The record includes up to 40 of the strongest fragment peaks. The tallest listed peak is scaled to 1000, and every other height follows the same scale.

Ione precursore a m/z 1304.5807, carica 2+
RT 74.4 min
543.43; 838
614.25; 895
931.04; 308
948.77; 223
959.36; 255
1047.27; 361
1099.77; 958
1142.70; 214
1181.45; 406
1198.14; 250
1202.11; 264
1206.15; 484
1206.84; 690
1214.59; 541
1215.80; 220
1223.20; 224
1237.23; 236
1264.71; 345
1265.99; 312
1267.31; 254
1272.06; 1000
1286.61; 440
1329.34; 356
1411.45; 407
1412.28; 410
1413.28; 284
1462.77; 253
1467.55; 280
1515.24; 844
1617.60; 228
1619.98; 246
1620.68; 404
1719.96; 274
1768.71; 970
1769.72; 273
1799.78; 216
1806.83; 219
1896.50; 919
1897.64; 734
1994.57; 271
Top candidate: (+229.16)-ALEAPPEEDDDVS(+79.97)ANEELAER - 90%
Modified residues: a TMT 6/10/11-plex tag on the N-terminus and phosphorylation on S13
Molecular formula: C102[13C]4H168N26[15N]O47P
Error: +1.5 ppm
Explained intensity: 38%
Backbone bonds with an ion: 6 of 20
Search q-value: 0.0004
Precursor neutral mass: 2607.147 Da
Explained peaks: y8 (931.04) | y16 (1897.64) | y17 (1994.57) | b3 (543.43) | b4 (614.25) | b9 (1181.45) | b11 (1411.45) | y11-H3PO4 (1214.59) | y12-H3PO4 (1329.34) | y16-H3PO4 (1799.78) | y17-H3PO4 (1896.50) | y17-H3PO4²⁺ (948.77) | b11+i (1412.28)

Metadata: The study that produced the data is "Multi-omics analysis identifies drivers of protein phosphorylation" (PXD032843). Sample: Mus musculus. Recorded for this sample: strain: Collaborative Cross strains (mixed in multiplex); material: liver; treatment: fasted 6 hours; extract: Fe-NTA phosphopeptide enrichment; multiplexed samples: male and female mice of 58 Collaborative Cross strains plus pooled reference. Digestion protease: trypsin. Fragmented by CID. Low-resolution MS/MS; allow 0.5 m/z on fragment masses.